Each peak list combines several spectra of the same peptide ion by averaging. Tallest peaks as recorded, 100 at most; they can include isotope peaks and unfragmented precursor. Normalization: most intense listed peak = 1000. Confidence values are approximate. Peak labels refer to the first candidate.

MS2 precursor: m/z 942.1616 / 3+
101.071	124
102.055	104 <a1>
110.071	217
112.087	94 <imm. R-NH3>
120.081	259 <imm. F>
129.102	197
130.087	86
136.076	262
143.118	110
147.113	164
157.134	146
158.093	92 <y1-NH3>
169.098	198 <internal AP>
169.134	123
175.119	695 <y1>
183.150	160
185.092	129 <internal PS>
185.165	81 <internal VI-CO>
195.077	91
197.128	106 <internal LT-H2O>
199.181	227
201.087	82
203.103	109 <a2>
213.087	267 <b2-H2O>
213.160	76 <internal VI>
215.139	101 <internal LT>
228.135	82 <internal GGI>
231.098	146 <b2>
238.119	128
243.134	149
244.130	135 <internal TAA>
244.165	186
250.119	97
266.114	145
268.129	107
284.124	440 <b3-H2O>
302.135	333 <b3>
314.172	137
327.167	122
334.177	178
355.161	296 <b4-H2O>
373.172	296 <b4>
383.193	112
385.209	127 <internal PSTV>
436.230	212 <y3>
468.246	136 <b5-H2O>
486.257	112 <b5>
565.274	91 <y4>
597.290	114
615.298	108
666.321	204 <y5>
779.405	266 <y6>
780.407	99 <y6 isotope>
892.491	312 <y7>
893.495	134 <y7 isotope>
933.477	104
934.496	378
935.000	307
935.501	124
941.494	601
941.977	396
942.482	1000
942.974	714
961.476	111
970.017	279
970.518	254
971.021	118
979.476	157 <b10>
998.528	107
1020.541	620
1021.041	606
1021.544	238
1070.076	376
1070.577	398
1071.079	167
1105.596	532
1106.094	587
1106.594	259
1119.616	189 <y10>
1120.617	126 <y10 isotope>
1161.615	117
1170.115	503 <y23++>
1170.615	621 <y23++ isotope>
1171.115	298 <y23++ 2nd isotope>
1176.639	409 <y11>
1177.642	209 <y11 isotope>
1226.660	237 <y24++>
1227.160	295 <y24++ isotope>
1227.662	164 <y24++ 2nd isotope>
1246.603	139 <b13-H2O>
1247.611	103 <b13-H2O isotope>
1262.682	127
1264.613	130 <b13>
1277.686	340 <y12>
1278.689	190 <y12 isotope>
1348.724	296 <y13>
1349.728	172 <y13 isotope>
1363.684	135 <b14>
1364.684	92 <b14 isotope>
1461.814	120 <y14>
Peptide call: ETAALEAVTAPSTVIATGGGIILTEFNR and a sodium ion in place of a proton (+21.982 Da), position not fixed by the fragments, 99%
From protein: Shikimate kinase 2 (aroL, P0A6E1)
Position in protein: 61-88

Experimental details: The sample material stems from Escherichia coli. The method of fragmentation was HCD.